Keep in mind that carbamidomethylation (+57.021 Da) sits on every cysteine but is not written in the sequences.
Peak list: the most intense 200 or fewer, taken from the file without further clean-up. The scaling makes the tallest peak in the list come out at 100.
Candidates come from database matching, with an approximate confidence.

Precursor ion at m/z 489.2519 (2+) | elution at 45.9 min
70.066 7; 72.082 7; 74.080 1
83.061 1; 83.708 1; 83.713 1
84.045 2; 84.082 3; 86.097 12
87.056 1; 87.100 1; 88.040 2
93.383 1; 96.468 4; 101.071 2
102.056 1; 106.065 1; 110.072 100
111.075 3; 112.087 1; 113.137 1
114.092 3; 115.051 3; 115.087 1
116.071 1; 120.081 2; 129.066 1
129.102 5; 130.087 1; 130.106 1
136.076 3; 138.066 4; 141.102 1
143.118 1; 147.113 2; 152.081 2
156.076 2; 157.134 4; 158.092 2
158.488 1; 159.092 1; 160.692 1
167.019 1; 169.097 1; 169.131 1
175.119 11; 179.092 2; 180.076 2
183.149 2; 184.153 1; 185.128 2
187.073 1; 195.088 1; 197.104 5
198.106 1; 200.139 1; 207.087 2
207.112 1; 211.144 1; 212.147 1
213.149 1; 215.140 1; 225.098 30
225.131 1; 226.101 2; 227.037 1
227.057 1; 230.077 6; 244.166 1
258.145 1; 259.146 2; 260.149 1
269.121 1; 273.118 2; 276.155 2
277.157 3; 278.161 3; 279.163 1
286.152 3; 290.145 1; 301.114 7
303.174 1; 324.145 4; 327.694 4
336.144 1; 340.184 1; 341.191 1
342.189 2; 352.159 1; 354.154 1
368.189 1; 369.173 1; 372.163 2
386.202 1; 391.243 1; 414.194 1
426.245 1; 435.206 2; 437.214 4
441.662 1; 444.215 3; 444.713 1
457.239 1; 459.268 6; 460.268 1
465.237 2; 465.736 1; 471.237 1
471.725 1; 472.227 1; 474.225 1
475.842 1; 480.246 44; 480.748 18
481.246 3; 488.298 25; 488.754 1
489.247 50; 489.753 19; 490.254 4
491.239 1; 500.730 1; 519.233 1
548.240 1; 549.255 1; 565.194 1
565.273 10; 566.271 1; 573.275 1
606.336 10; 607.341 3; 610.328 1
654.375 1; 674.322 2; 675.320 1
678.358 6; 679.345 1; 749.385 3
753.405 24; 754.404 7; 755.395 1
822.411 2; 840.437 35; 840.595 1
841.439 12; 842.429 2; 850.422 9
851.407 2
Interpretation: HSFFGVQR
Estimated confidence: 0.99
Mods: none
Theoretical neutral mass: 976.4879 Da
Precursor error: +1.4 ppm
Explained intensity: 53%
Organism: Pristionchus pacificus
Stretches of unproven order: G5-V6
Matched peaks: 175.119 -> y1+, 303.174 -> y2+, 459.268 -> y4+, 606.336 -> y5+, 753.405 -> y6+, 840.437 -> y7+, 225.098 -> b2+, 372.163 -> b3+, 519.233 -> b4+, 158.092 -> y1-NH3+, 286.152 -> y2-NH3+, 207.087 -> b2-H2O+, 354.154 -> b3-H2O+, 197.104 -> a2+, 491.239 -> a4+, 480.246 -> precursor-H2O++, 72.082 -> immonium V, 84.045 -> immonium Q-NH3, 101.071 -> immonium Q, 110.072 -> immonium H, 112.087 -> immonium R-NH3, 120.081 -> immonium F, 111.075 -> immonium H iso1, 198.106 -> a2+ iso1, 226.101 -> b2+ iso1, 460.268 -> y4+ iso1, 480.748 -> precursor-H2O++ iso1, 481.246 -> precursor-H2O++ iso2, 607.341 -> y5+ iso1, 754.404 -> y6+ iso1, 841.439 -> y7+ iso1

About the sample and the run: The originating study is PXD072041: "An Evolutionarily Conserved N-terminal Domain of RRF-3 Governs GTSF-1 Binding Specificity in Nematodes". Species listed for the study: Caenorhabditis briggsae and Pristionchus pacificus. The sample: material: whole animals (gravid adults); genotype: wild type; treatment: IgG control (rabbit IgG); time: adult; extract: immunoprecipitation. The enzyme used for digestion was trypsin. Acquisition details: instrument Q Exactive Plus, fragmentation HCD.